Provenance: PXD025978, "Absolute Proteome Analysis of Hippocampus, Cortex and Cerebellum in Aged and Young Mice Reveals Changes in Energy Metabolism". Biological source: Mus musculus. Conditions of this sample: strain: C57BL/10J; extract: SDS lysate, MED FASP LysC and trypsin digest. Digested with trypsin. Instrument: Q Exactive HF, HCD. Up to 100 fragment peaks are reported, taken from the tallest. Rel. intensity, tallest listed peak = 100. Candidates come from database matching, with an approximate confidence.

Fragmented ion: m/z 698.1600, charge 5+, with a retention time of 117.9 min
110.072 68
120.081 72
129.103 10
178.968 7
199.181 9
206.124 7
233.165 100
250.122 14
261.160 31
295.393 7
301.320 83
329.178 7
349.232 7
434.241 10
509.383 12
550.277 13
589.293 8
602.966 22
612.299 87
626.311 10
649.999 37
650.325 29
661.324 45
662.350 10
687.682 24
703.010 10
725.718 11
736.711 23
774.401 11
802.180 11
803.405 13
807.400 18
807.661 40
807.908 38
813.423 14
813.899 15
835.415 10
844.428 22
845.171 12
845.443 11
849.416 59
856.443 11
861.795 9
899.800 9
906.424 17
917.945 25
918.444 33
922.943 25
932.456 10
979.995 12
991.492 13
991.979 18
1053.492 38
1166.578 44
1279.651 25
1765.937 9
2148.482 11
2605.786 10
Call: LFADAEEEQRRLGANSGLHIIIFDEIDAICK - 0.90
Chemical formula: C153H244N42O49S | Mass error: +0.7 ppm | Cleavages seen: 9 of 30 | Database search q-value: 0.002 | Protein match: Vesicle-fusing ATPase (Nsf, P46460) | Position in protein: 305-335 | Protein's organism: Mus musculus | Neutral mass: 3485.764 Da
Interpreted peaks: Imm-H (110.07); Imm-F (120.08); y1-H2O (129.10); a2 (233.17); y2 (250.12); b2 (261.16); y4 (434.24); y6 (662.35); b20^3 (736.71); b21^3 (774.40); y14-NH3^2 (813.42); y8 (906.42); b17^2 (922.94); y9 (1053.49); y10 (1166.58); y11 (1279.65)